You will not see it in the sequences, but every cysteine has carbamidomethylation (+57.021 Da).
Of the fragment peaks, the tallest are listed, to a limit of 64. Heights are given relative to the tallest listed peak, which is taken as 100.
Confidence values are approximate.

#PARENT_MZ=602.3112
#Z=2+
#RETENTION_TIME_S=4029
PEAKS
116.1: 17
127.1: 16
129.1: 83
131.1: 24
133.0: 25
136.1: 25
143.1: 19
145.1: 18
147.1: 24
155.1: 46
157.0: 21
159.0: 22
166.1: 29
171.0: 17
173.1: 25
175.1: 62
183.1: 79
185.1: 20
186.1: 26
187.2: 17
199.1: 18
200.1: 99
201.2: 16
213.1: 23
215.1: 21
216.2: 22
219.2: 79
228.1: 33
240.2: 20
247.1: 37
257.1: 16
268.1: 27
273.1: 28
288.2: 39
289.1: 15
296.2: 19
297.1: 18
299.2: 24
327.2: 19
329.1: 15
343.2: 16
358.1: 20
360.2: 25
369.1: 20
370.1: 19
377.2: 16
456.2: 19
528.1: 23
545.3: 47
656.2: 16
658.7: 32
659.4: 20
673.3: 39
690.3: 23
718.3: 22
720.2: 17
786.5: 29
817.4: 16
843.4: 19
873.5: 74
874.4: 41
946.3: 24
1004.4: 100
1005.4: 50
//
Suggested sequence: AQMSLQQELR - 99%
Chemical formula: C49H86N16O17S
Calculated monoisotopic mass: 1202.6078 Da
Bond coverage: 7 of 9
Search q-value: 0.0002
Observed mass: 1202.608 Da
Residues whose order the peaks leave open: A1-Q2, Q7-E8
Annotated peaks:
157.0  y1-H2O
175.1  y1
183.1  b2-NH3
200.1  b2
288.2  y2
545.3  y4
659.4  b6
673.3  y5
786.5  y6
873.5  y7
874.4  y7 isotope
1004.4  y8
1005.4  y8 isotope

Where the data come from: Source organism: Escherichia coli. Recorded for this sample: material: cells. Cleaved with trypsin. Source instrument: Orbitrap Fusion Lumos. Fragment m/z values are accurate only to about 0.5.